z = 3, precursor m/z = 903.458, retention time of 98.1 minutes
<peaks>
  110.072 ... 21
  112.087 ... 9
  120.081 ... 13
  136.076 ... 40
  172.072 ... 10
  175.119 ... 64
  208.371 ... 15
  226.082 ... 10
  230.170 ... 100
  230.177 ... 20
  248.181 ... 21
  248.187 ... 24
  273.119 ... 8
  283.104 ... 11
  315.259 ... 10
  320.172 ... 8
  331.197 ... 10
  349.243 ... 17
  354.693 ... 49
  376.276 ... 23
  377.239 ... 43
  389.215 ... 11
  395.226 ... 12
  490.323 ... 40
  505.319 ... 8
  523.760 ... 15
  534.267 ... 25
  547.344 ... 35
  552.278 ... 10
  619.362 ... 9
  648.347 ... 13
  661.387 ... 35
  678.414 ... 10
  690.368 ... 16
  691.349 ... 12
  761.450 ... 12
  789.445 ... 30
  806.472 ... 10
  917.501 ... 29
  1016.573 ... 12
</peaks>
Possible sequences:
- (tmt)-FLGNQQVSYGQSLSFDYRVDR (confidence 99%)
Modifications: a TMT 6/10/11-plex tag on the N-terminus
Molecular formula: C118[13C]4H183N32[15N]O37
Calculated monoisotopic mass: 2707.3557 Da
Share of listed intensity explained: 71%
Bonds covered: 10 of 20
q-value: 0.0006
Species: Homo sapiens
Precursor neutral mass: 2707.352 Da
Explained peaks: 175.119 y1 +R; 389.215 y3 +VD; 354.693 y5++ +YR; 377.239 b1 +(tmt)-F; 490.323 b2 +L; 547.344 b3 +G; 661.387 b4 +N; 789.445 b5 +Q; 917.501 b6 +Q; 1016.573 b7 +V; 273.119 y2-NH3; 690.368 y5-H2O; 691.349 y5-NH3; 349.243 a1; 761.450 a5; 172.072 internal GN; 320.172 internal YR; 534.267 internal DYRV; 112.087 immonium R-NH3; 120.081 immonium F; 136.076 immonium Y; 230.170 whole tag

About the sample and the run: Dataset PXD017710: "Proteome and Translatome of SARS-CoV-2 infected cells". Species: Homo sapiens. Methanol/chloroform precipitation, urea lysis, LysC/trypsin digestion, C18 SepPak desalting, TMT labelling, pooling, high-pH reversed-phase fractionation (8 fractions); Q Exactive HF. Experimental condition: run type: fraction series; material: cells; fraction: 6. Proteins were digested with trypsin. The mass spectrometer used was Q Exactive HF, with HCD as the fragmentation method.